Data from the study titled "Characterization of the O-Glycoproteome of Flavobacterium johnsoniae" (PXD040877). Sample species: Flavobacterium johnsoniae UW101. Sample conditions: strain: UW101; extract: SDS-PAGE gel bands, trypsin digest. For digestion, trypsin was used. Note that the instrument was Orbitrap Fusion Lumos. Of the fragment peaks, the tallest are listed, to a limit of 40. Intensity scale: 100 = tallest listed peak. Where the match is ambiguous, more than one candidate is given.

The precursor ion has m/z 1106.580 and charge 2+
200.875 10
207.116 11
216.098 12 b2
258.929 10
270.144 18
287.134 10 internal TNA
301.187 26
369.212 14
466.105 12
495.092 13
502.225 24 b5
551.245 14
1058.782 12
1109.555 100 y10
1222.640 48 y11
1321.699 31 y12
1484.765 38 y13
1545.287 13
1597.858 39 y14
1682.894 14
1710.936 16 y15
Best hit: NTTNAILYVLPYSTSGLTQR
How sure: 90%
Mods: none; Chemical formula: C98H158N26O32; Explained intensity: 66%; Source protein: SusC-like TonB-dependent receptor (Fjoh_3525, A5FE36); Residues: 700-719; Residues the ladder does not order: N1-T2, T3-A5, P11-R20